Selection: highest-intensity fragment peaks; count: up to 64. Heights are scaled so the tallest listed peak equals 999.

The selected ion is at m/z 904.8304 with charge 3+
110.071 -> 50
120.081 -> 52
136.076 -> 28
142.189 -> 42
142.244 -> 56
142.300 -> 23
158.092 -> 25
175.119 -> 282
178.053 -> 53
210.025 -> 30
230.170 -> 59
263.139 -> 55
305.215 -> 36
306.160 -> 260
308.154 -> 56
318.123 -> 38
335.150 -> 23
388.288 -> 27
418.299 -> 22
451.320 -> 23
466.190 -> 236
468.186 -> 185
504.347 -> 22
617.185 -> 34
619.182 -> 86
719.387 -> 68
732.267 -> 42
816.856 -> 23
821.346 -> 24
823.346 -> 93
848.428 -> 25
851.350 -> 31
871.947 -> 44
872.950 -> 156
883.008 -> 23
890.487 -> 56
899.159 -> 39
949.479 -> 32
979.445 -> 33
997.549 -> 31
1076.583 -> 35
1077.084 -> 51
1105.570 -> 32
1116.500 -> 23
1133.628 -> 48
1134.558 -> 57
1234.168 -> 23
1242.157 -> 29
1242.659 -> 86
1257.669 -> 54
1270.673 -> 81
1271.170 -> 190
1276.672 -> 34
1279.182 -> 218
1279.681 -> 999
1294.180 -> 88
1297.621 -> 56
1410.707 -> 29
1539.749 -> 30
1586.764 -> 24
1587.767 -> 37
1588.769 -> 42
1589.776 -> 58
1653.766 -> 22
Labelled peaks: 136.076 immonium Y, 158.092 y1-NH3, 175.119 y1, 305.215 cleaved tag, 318.123 y2-NH3, 335.150 y2, 504.347 b2, 719.387 y6, 848.428 y7, 899.159 p-NH3+++, 949.479 y8, 997.549 b15++, 1076.583 b17++, 1077.084 b17++ iso1, 1134.558 y10, 1297.621 y11, 1410.707 y12, 1539.749 y13
Suggested sequence: AK(tmtpro)TGLEIREIYGQTETGLIC(cam)R - 0.99
Monoisotopic mass: 2711.4601 Da; Error: +3.4 ppm; Intensity explained: 19%; Backbone bonds with an ion: 11 of 20; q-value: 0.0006; Protein match: Acyl-coenzyme A synthetase ACSM2, mitochondrial (Acsm2, Q8K0L3); Organism: Mus musculus

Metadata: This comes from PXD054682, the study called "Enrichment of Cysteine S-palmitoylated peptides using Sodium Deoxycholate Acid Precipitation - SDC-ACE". The study's record names Acyrthosiphon pisum and Mus musculus. Recorded for this sample: material: tissue membrane protein fraction (pooled TMT mix of six tissues); tmt channels: kidney, heart, brain, liver, brown adipose tissue, white adipose tissue (2 replicates each), tissue mixture; extract: SDC-ACE enriched de-palmitoylated peptides; method: TMTpro labelling, high pH RP fractionation, Orbitrap Exploris 480, HCD; fraction: high pH fraction 04. Protease used: trypsin. The method of fragmentation was HCD.